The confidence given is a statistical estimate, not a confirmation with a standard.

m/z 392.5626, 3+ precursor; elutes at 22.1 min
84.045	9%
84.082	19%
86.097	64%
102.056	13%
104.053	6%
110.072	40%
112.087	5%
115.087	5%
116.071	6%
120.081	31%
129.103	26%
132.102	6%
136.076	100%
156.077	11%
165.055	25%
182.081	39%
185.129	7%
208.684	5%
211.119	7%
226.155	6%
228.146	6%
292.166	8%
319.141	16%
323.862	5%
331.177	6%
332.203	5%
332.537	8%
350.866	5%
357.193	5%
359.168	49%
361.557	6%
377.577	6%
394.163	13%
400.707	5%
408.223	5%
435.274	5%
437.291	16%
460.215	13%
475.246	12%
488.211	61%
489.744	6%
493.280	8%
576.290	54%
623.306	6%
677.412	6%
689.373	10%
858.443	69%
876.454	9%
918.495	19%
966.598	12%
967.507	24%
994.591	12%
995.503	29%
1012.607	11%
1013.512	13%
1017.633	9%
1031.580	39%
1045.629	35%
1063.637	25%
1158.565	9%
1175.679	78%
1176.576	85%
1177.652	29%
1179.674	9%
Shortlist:
- ARYPKKIHY, strong
Precursor mass error: +4.1 ppm
Share of listed intensity explained: 25%
From protein: Calcineurin-binding protein cabin-1 (CABIN1, Q9Y6J0)
Protein positions: 1242-1250
Residues the ladder does not order: A1-R2, Y3-I7
Fragment matches:
84.082	imm(K-NH3)
86.097	imm(L/I)
110.072	imm(H)
112.087	imm(R-NH3)
136.076	imm(Y)
182.081	y1
211.119	b2-NH3
228.146	b2
319.141	y2
966.598	a8
994.591	b8
Likely co-fragmented peptide: RSDELTRHY [z=3] - b3 359.168, b4 488.211, y4 576.290, y5 689.373, b7 858.443, b8 995.503

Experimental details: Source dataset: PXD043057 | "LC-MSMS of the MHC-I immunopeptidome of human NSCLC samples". The sample was prepared from Homo sapiens. Sample details: material: lung tumor tissue; clinical group: non-small cell lung carcinoma; extract: MHC class I immunoprecipitation (W6/32), eluted peptides. No digest: the peptides were measured without adding a protease. Instrument: orbitrap.